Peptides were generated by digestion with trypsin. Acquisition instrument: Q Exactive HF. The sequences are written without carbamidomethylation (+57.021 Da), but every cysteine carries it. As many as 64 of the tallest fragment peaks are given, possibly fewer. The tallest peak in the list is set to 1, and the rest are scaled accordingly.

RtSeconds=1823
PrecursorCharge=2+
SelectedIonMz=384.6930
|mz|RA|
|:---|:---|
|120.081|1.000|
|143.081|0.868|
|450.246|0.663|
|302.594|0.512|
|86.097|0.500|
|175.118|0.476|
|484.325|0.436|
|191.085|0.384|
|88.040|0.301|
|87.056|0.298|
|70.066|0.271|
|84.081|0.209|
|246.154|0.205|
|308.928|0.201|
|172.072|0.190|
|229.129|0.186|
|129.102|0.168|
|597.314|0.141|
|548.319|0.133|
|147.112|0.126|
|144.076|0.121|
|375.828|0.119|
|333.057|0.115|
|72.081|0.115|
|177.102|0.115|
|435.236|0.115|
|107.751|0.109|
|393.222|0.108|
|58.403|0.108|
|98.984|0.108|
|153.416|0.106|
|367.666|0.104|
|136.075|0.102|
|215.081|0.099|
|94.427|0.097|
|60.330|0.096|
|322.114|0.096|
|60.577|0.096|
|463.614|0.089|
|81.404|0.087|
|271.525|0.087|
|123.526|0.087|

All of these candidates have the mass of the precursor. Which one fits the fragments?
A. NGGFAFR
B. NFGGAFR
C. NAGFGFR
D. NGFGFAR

NGFGFAR, labeled D. Per candidate, the matched b and y ions number 4 for A, 3 for B, 1 for C and 6 for D.

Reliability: very high
What each peak is: 120.081 (F immonium), 450.246 (y4), 175.118 (y1), 87.056 (a1), 246.154 (y2), 172.072 (b2), 229.129 (y2-NH3), 597.314 (y5), 144.076 (a2), 393.222 (y3)